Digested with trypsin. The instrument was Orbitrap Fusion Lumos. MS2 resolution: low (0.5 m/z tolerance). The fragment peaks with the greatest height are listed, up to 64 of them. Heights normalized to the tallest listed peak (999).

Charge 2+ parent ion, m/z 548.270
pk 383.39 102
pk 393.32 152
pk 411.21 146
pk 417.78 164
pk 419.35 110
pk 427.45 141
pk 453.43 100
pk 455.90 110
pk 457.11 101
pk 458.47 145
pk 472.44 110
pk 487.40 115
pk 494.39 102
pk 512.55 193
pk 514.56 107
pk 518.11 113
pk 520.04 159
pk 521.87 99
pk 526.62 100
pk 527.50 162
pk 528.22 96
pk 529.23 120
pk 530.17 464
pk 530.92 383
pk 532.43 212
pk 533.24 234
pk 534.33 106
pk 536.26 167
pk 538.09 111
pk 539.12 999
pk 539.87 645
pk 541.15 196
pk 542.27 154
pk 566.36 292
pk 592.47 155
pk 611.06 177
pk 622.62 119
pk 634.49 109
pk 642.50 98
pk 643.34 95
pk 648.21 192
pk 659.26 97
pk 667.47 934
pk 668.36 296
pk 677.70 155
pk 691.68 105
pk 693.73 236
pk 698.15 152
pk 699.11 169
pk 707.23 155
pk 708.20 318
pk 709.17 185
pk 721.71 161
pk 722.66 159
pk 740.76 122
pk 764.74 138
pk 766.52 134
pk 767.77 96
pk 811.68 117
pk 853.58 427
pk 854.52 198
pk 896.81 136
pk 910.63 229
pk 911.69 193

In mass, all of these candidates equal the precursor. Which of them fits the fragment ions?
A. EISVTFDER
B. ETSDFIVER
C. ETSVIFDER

The answer is A. The counts of b and y ions that match are 9 for A, 1 for B and 4 for C.

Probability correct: 95%
Peak labels: 419.35 y3, 566.36 y4, 667.47 y5, 766.52 y6, 853.58 y7, 530.17 b5, 539.12 prec-H2O²⁺, 668.36 y5 M+1, 854.52 y7 M+1